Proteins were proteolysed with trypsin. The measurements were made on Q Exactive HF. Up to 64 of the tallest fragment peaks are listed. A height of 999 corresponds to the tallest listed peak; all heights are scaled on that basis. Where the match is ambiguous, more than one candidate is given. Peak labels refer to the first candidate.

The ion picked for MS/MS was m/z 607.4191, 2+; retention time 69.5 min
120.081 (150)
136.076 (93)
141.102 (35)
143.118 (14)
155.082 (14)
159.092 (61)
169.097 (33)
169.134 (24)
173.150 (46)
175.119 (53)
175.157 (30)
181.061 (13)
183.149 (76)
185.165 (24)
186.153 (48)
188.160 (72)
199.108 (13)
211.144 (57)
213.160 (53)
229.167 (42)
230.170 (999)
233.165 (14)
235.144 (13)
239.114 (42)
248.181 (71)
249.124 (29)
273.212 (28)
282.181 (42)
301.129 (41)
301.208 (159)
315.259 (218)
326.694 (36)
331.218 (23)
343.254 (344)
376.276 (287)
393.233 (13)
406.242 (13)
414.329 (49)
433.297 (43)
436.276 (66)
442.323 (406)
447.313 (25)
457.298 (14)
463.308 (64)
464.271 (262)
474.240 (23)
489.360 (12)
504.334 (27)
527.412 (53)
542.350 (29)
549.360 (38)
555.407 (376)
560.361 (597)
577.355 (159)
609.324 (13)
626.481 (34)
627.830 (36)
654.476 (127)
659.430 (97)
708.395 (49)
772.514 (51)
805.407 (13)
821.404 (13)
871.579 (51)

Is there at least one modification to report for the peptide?
Yes, specifically a TMT 6/10/11-plex tag on the N-terminus and a TMT 6/10/11-plex tag on K7.

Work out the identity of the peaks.
185.165 → int. VL-CO
213.160 → int. VL
230.170 → cleaved tag
315.259 → a1
343.254 → b1
376.276 → y1
414.329 → a2
442.323 → b2
463.308 → y2
527.412 → a3
542.350 → y3-H2O
555.407 → b3
560.361 → y3
626.481 → a4
654.476 → b4
659.430 → y4
772.514 → y5
871.579 → y6

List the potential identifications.
[+229.1629]-IVLVPSK[+229.1629]
How sure: 98%
Runners-up: none in contention

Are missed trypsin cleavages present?
None were missed.

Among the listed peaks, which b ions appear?
b1, b2, b3 and b4.